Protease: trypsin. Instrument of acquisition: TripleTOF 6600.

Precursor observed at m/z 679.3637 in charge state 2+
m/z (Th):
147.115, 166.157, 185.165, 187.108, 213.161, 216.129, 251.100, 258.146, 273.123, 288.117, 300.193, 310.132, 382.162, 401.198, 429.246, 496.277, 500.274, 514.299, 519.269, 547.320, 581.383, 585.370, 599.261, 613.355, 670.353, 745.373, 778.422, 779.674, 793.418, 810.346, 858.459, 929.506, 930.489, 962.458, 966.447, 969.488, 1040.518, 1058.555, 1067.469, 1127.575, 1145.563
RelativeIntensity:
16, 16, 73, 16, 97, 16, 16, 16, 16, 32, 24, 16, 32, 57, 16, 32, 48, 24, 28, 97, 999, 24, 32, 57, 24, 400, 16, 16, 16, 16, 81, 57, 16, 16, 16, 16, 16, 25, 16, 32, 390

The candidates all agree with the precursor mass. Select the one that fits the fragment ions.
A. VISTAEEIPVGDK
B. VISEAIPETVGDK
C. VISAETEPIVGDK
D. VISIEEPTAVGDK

B, peptide VISEAIPETVGDK.

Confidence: 99%
Peak labels: y1 = 147.115, a2 = 185.165, b2 = 213.161, int TVG = 258.146, int SEA = 288.117, b3 = 300.193, y4-NH3 = 401.198, b5 = 500.274, y5 = 519.269, b6 = 613.355, prec-H2O++ = 670.353, y7 = 745.373, y8 = 858.459, y9 = 929.506, y10-H2O = 1040.518, y10 = 1058.555, y11-H2O = 1127.575, y11 = 1145.563